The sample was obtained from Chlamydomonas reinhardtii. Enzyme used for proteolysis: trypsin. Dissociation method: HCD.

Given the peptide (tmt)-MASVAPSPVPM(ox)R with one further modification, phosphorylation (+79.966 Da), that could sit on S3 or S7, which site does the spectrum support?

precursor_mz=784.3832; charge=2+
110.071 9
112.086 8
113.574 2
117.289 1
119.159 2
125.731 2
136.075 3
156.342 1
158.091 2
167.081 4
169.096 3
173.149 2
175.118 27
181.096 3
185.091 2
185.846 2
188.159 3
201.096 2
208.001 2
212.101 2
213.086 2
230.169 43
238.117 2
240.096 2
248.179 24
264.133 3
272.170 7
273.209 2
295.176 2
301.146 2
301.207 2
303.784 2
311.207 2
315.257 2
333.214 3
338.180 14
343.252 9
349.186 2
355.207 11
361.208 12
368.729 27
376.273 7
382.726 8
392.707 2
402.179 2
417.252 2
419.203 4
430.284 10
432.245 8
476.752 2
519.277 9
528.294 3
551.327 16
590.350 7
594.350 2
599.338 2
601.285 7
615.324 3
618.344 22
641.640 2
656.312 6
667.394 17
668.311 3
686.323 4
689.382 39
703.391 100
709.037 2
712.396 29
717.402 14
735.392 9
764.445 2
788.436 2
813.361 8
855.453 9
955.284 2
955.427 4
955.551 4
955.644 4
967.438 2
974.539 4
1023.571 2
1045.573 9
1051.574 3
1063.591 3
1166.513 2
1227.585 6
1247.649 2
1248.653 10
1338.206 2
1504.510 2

b3 at 519.277, b4 at 618.344 and b5 at 689.382 will fit S7 but will not fit S3. The modification is located at S7, i.e. (tmt)-MASVAPS(ph)PVPM(ox)R.

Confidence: 99%
Peak identities: 112.086: R-NH3 immonium, 158.091: y1-NH3, 175.118: y1, 230.169: intact tag, 333.214: a1, 355.207: y3-CH4SO, 361.208: b1, 402.179: y3-NH3, 419.203: y3, 432.245: b2, 519.277: b3, 551.327: y5-CH4SO, 590.350: a4, 615.324: y5, 618.344: b4, 689.382: b5, 735.392: parent-H3PO4(2+), 855.453: b7-H3PO4, 1051.574: b9-H3PO4